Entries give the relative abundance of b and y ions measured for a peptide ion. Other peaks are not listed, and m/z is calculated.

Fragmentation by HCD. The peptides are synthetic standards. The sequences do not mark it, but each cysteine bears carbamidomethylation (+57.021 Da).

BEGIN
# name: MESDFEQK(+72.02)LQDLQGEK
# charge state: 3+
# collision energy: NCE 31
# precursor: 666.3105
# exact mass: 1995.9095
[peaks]
147.113 ... 51 <y1>;
261.090 ... 36 <b2>;
276.155 ... 8 <y2>;
333.177 ... 78 <y3>;
348.122 ... 9 <b3>;
409.206 ... 17 <y7^2+>;
461.235 ... 28 <y4>;
463.149 ... 23 <b4>;
465.748 ... 8 <y8^2+>;
534.221 ... 28 <b8^2+>;
565.806 ... 4 <y9^2+>;
574.320 ... 39 <y5>;
590.763 ... 1 <b9^2+>;
610.218 ... 23 <b5>;
689.346 ... 65 <y6>;
712.306 ... 1 <b11^2+>;
739.260 ... 36 <b6>;
817.405 ... 100 <y7>;
861.388 ... 2 <b14^2+>;
867.319 ... 18 <b7>;
930.489 ... 68 <y8>;
1067.435 ... 11 <b8>;
1130.605 ... 27 <y9>;
1180.519 ... 1 <b9>;
1387.706 ... 1 <y11>
END

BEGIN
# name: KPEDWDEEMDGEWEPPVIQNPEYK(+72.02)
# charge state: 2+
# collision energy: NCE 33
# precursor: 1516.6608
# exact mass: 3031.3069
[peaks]
355.198 ... 32 <b3>;
470.225 ... 42 <b4>;
608.293 ... 89 <y4>;
771.331 ... 35 <b6>;
1256.652 ... 100 <y10>
END

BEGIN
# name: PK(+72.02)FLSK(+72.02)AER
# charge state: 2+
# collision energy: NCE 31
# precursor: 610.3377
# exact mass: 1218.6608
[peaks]
175.119 ... 100 <y1>;
298.176 ... 62 <b2>;
323.184 ... 7 <b5^2+>;
375.199 ... 24 <y3>;
388.219 ... 2 <y6^2+>;
423.242 ... 7 <b6^2+>;
445.245 ... 27 <b3>;
561.811 ... 1 <y8^2+>;
575.315 ... 26 <y4>;
662.347 ... 15 <y5>;
775.431 ... 32 <y6>;
922.499 ... 69 <y7>;
1045.556 ... 3 <b8>;
1122.615 ... 12 <y8>
END

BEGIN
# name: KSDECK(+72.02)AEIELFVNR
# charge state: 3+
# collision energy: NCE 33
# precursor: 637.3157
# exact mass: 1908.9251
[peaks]
175.119 ... 23 <y1>;
216.134 ... 2 <b2>;
268.153 ... 2 <y4^2+>;
289.162 ... 20 <y2>;
331.161 ... 4 <b3>;
388.230 ... 43 <y3>;
460.204 ... 8 <b4>;
535.299 ... 98 <y4>;
648.383 ... 97 <y5>;
777.425 ... 100 <y6>;
890.509 ... 44 <y7>;
1019.552 ... 23 <y8>;
1090.589 ... 9 <y9>
END

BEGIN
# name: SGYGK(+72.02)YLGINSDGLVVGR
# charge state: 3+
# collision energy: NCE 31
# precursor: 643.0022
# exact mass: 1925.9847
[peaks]
145.061 ... 12 <b2>;
175.119 ... 39 <y1>;
215.642 ... 3 <y4^2+>;
232.140 ... 35 <y2>;
283.134 ... 5 <b5^2+>;
300.695 ... 7 <y6^2+>;
308.124 ... 6 <b3>;
331.209 ... 50 <y3>;
358.208 ... 8 <y7^2+>;
365.146 ... 11 <b4>;
430.277 ... 94 <y4>;
543.361 ... 16 <y5>;
565.262 ... 29 <b5>;
600.383 ... 100 <y6>;
606.798 ... 4 <b11^2+>;
692.823 ... 1 <b13^2+>;
715.410 ... 34 <y7>;
728.325 ... 19 <b6>;
749.365 ... 8 <b14^2+>;
802.442 ... 30 <y8>;
810.441 ... 7 <y15^2+>;
841.409 ... 8 <b7>;
898.430 ... 7 <b8>;
916.485 ... 58 <y9>;
1011.515 ... 2 <b9>;
1029.569 ... 1 <y10>;
1086.590 ... 18 <y11>;
1384.638 ... 5 <b13>
END

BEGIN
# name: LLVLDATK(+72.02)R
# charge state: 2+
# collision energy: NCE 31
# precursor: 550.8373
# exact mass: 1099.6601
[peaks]
175.119 ... 31 <y1>;
227.175 ... 100 <b2>;
326.244 ... 26 <b3>;
375.235 ... 4 <y2>;
388.219 ... 1 <y6^2+>;
437.753 ... 2 <y7^2+>;
439.328 ... 2 <b4>;
476.283 ... 11 <y3>;
547.320 ... 51 <y4>;
554.355 ... 1 <b5>;
662.347 ... 69 <y5>;
726.440 ... 1 <b7>;
775.431 ... 84 <y6>;
874.499 ... 93 <y7>;
987.583 ... 9 <y8>
END

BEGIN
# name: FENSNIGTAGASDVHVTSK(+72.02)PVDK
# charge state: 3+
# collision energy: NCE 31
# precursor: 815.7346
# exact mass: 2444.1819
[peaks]
147.113 ... 14 <y1>;
262.140 ... 32 <y2>;
277.118 ... 38 <b2>;
361.208 ... 2 <y3>;
373.208 ... 1 <y6^2+>;
391.161 ... 17 <b3>;
458.261 ... 82 <y4>;
478.193 ... 13 <b4>;
541.796 ... 6 <y9^2+>;
592.236 ... 6 <b5>;
648.843 ... 5 <y11^2+>;
658.377 ... 13 <y5>;
692.359 ... 19 <y12^2+>;
705.320 ... 15 <b6>;
745.409 ... 11 <y6>;
750.839 ... 1 <b15^2+>;
756.389 ... 24 <y14^2+>;
762.342 ... 5 <b7>;
791.907 ... 24 <y15^2+>;
842.431 ... 11 <y16^2+>;
846.457 ... 37 <y7>;
863.389 ... 2 <b8>;
870.942 ... 100 <y17^2+>;
927.484 ... 10 <y18^2+>;
945.525 ... 21 <y8>;
984.505 ... 9 <y19^2+>;
1028.021 ... 10 <y20^2+>;
1082.584 ... 31 <y9>;
1085.043 ... 7 <y21^2+>;
1092.532 ... 5 <b21^2+>;
1149.564 ... 1 <y22^2+>;
1181.652 ... 7 <y10>;
1296.679 ... 5 <y11>;
1383.711 ... 8 <y12>;
1454.749 ... 1 <y13>;
1511.770 ... 4 <y14>;
1582.807 ... 3 <y15>;
1683.855 ... 1 <y16>;
1740.876 ... 4 <y17>;
1853.960 ... 1 <y18>
END

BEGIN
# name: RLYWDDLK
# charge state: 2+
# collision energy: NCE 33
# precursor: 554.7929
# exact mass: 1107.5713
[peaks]
147.113 ... 42 <y1>;
260.197 ... 51 <y2>;
270.192 ... 1 <b2>;
310.171 ... 1 <b4^2+>;
375.224 ... 9 <y3>;
433.256 ... 5 <b3>;
619.335 ... 5 <b4>;
734.362 ... 18 <b5>;
849.389 ... 100 <b6>;
952.477 ... 2 <y7>;
962.473 ... 12 <b7>
END

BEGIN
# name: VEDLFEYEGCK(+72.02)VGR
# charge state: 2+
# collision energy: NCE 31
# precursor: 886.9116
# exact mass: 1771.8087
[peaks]
175.119 ... 56 <y1>;
229.118 ... 44 <b2>;
232.140 ... 70 <y2>;
331.209 ... 18 <y3>;
344.145 ... 100 <b3>;
439.213 ... 3 <y7^2+>;
457.229 ... 11 <b4>;
531.325 ... 11 <y4>;
585.266 ... 3 <y9^2+>;
604.298 ... 15 <b5>;
733.340 ... 17 <b6>;
748.377 ... 12 <y6>;
772.856 ... 28 <y12^2+>;
896.404 ... 2 <b7>;
1169.526 ... 1 <y9>;
1316.594 ... 4 <y10>;
1429.678 ... 7 <y11>
END

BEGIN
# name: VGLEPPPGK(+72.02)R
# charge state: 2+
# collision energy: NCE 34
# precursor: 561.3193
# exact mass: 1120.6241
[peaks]
157.097 ... 4 <b2>;
175.119 ... 11 <y1>;
270.181 ... 14 <b3>;
313.685 ... 23 <y5^2+>;
362.211 ... 43 <y6^2+>;
375.235 ... 1 <y2>;
399.224 ... 5 <b4>;
432.257 ... 1 <y3>;
529.309 ... 20 <y4>;
626.362 ... 24 <y5>;
723.415 ... 100 <y6>;
852.457 ... 6 <y7>;
965.541 ... 1 <y8>;
1022.563 ... 4 <y9>
END

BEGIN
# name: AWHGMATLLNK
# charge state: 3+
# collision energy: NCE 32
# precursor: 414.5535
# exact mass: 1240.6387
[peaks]
147.113 ... 42 <y1>;
187.624 ... 2 <y3^2+>;
198.095 ... 3 <b3^2+>;
226.606 ... 1 <b4^2+>;
258.124 ... 9 <b2>;
261.156 ... 70 <y2>;
294.689 ... 3 <y5^2+>;
374.240 ... 100 <y3>;
378.168 ... 11 <b7^2+>;
395.183 ... 15 <b3>;
452.204 ... 23 <b4>;
487.324 ... 39 <y4>;
492.768 ... 4 <y9^2+>;
548.274 ... 2 <b10^2+>;
583.245 ... 23 <b5>;
585.808 ... 4 <y10^2+>;
588.372 ... 28 <y5>;
654.282 ... 33 <b6>;
659.409 ... 4 <y6>;
755.329 ... 12 <b7>;
790.449 ... 1 <y7>;
847.471 ... 3 <y8>;
868.413 ... 1 <b8>
END

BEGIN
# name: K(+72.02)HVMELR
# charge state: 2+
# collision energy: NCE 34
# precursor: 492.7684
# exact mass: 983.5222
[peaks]
175.119 ... 31 <y1>;
288.203 ... 41 <y2>;
338.182 ... 76 <b2>;
392.710 ... 55 <y6^2+>;
417.246 ... 6 <y3>;
437.251 ... 17 <b3>;
548.286 ... 52 <y4>;
568.291 ... 3 <b4>;
647.354 ... 100 <y5>;
697.334 ... 7 <b5>;
784.413 ... 25 <y6>;
810.418 ... 2 <b6>
END

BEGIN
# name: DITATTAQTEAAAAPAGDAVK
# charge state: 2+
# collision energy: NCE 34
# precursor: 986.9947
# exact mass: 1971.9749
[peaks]
147.113 ... 15 <y1>;
229.118 ... 20 <b2>;
317.218 ... 9 <y3>;
330.166 ... 11 <b3>;
401.203 ... 11 <b4>;
657.357 ... 100 <y7>;
728.394 ... 47 <y8>;
799.431 ... 31 <y9>;
870.468 ... 21 <y10>;
941.505 ... 31 <y11>;
1070.548 ... 11 <y12>;
1171.595 ... 24 <y13>;
1299.654 ... 11 <y14>;
1370.691 ... 13 <y15>;
1572.786 ... 10 <y17>
END

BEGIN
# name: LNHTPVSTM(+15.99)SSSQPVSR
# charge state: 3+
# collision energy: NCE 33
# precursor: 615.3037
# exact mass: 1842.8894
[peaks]
175.119 ... 15 <y1>;
228.134 ... 2 <b2>;
229.640 ... 11 <y4^2+>;
262.151 ... 15 <y2>;
331.685 ... 2 <b6^2+>;
361.219 ... 6 <y3>;
365.193 ... 10 <b3>;
458.272 ... 100 <y4>;
466.241 ... 35 <b4>;
497.735 ... 3 <y9^2+>;
499.242 ... 3 <b9^2+>;
548.259 ... 1 <y10^2+>;
563.294 ... 1 <b5>;
586.331 ... 16 <y5>;
662.362 ... 15 <b6>;
673.363 ... 47 <y6>;
689.835 ... 1 <y13^2+>;
749.394 ... 6 <b7>;
760.395 ... 34 <y7>;
847.427 ... 67 <y8>;
850.442 ... 7 <b8>;
994.462 ... 7 <y9>;
997.477 ... 3 <b9>;
1084.509 ... 1 <b10>;
1182.542 ... 1 <y11>
END